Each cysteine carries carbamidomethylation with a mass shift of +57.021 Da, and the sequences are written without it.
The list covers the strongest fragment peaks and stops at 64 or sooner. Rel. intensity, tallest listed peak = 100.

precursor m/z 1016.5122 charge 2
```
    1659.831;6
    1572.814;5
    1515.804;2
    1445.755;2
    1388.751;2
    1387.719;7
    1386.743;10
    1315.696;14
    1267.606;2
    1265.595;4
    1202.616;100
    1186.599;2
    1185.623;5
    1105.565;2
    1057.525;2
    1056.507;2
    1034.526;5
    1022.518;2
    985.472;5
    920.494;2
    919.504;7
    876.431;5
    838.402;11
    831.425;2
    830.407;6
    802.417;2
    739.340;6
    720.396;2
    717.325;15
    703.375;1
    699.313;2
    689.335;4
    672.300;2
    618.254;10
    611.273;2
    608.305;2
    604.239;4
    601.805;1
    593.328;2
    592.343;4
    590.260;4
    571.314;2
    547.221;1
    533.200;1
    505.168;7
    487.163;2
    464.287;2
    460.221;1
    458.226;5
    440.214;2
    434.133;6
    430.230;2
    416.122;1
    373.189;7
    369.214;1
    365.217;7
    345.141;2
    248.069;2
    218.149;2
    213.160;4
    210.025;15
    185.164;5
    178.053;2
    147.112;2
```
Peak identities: 147.112 (y1+), 218.149 (y2+), 365.217 (y3+), 464.287 (y4+), 592.343 (y5+), 720.396 (y6+), 919.504 (y8+), 1034.526 (y9+), 1105.565 (y10+), 1202.616 (y11+), 601.805 (y11++), 1315.696 (y12+), 1386.743 (y13+), 1515.804 (y14+), 1572.814 (y15+), 1659.831 (y16+), 213.160 (b2+), 373.189 (b3+), 460.221 (b4+), 717.325 (b7+), 830.407 (b8+), 703.375 (y6-NH3+), 831.425 (y7-NH3+), 699.313 (b7-H2O+), 185.164 (a2+), 802.417 (a8+), 248.069 (int CS), 345.141 (int SGEA), 434.133 (int CSGE), 611.273 (int PADAQQ)
ID: IVCSGEALPADAQQQVFAK
P(correct): 99%
Modified residues: only the fixed ones | Molecular formula: C88H142N24O29S | Theoretical neutral mass: 2031.0095 Da | Mass error: +0.2 ppm | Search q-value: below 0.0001 | Source protein: Probable non-ribosomal peptide synthetase (PA2402, Q9I179) | Organism: Pseudomonas aeruginosa | Neutral mass: 2031.010 Da

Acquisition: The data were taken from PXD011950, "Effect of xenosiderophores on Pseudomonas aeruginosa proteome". This sample is of Pseudomonas aeruginosa PAO1 origin. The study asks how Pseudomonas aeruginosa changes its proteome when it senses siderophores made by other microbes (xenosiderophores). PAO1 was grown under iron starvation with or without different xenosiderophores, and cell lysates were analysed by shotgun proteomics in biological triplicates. Recorded for this sample: strain: PAO1; material: cell lysate; medium: iron-starvation medium. Proteins were proteolysed with trypsin. Instrument used: Q Exactive.